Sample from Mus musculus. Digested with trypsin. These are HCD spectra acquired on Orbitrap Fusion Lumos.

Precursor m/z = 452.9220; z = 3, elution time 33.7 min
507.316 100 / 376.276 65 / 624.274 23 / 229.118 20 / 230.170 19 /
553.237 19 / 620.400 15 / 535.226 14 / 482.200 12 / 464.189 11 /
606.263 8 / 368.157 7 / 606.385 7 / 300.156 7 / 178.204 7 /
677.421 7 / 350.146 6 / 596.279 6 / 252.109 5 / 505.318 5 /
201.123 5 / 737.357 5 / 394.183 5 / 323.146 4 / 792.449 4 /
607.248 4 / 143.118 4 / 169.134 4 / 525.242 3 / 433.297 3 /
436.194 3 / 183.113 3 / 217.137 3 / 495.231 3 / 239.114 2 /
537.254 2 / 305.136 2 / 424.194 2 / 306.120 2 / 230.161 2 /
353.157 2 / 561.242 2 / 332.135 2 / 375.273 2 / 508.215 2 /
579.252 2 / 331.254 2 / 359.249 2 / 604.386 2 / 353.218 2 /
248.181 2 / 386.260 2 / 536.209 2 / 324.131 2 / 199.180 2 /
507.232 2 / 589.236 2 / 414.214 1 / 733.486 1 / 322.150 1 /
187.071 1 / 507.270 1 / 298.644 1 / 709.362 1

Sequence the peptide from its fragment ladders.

Precursor record: m/z 452.9220 | charge 3+ | neutral mass 1355.744 Da.

From a start of water plus a proton (19.018), the y ions read from the C-terminal end:
y1 376.276: +357.258 = K(+229.16)
y2 507.316: +131.040 = M
y3 620.400: +113.084 = L/I
y4 733.486: +113.086 = L/I
Intact peptide (MH+) less the final y ion: 623.27 = an unread stretch

b-ion ladder, read starting at the N-terminus, from a single proton (1.007):
b 368.157: +367.150 = an unread stretch
b 482.200: +114.043 = N
b 553.237: +71.037 = A
b 624.274: +71.037 = A
b 737.357: +113.083 = L/I
The gap from the last b ion to the whole peptide (MH+, less water) is 601.38, which corresponds to an unread stretch

What the steps support is {367.150}NAALLMK[TMT6plex]; they leave the rest open. Read L as L or I.

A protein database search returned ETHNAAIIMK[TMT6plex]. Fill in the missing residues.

ETH weighs 367.149, for the gap of 367.150.
Whole peptide: calculated 1355.743 Da, measured 1355.744.

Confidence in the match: 0.99
Interpreted peaks: 507.316 -> y2 | 376.276 -> y1 | 624.274 -> b6 | 230.170 -> tag ion | 553.237 -> b5 | 620.400 -> y3 | 535.226 -> b5-H2O | 482.200 -> b4 | 464.189 -> b4-H2O | 606.263 -> b6-H2O | 368.157 -> b3 | 350.146 -> b3-H2O | 596.279 -> a6 | 252.109 -> int. HN | 737.357 -> b7 | 394.183 -> int. HNAA | 323.146 -> int. HNA | 607.248 -> b6-NH3 | 525.242 -> a5 | 239.114 -> int. TH | 424.194 -> int. THNA | 353.157 -> int. THN | 359.249 -> y1-NH3 | 536.209 -> b5-NH3 | 733.486 -> y4 | 709.362 -> a7